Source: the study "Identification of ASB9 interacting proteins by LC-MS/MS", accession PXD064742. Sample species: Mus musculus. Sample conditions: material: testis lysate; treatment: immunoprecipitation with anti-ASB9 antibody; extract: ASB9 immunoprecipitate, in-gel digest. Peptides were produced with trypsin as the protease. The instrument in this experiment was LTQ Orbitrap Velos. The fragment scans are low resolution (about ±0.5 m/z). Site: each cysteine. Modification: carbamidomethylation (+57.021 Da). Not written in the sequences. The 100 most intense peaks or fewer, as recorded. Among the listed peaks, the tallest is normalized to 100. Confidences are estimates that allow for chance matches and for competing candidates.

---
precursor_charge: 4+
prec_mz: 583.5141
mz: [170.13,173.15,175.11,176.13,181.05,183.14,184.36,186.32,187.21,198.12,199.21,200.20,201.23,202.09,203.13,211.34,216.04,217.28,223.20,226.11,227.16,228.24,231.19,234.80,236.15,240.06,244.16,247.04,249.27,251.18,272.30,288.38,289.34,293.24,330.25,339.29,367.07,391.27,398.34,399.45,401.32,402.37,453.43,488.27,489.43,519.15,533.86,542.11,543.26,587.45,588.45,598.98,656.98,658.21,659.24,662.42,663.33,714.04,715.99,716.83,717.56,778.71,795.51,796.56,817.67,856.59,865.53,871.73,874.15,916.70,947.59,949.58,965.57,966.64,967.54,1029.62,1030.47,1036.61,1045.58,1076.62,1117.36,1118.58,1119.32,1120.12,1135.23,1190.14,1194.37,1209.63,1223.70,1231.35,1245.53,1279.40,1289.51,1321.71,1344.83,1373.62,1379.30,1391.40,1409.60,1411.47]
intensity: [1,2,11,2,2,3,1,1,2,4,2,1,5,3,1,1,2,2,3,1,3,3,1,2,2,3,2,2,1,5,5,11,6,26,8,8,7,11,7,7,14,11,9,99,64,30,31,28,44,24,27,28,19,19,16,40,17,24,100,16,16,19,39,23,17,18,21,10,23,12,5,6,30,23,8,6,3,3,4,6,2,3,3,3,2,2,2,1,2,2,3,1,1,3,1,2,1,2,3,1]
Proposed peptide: WCDKADEDDWSKPLPPSER
Probability: 99%
Mods: only the fixed ones
Elemental formula: C101H147N27O35S
Monoisotopic mass: 2330.0274 Da
Precursor mass error: -0.0 ppm
Bonds covered: 12 of 18
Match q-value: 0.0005
From protein: Putative ATP-dependent RNA helicase Pl10 (D1Pas1, P16381)
Location: 126-144
Taxon: Mus musculus
Measured neutral mass: 2330.027 Da
Stretches of unproven order: D3-K4, A5-D6, W10-K12, S17-E18
Identified fragments:
175.11	y1+
293.24	y5++
391.27	y3+
398.34	y7++
453.43	b7++
488.27	y4+
598.98	y10++
662.42	y17+++
714.04	y12++
715.99	y18+++
778.71	y13++
795.51	y7+
796.56	y7+ isotope
817.67	b13++
871.73	y15++
874.15	b14++
1117.36	b9-H2O+
1135.23	b9+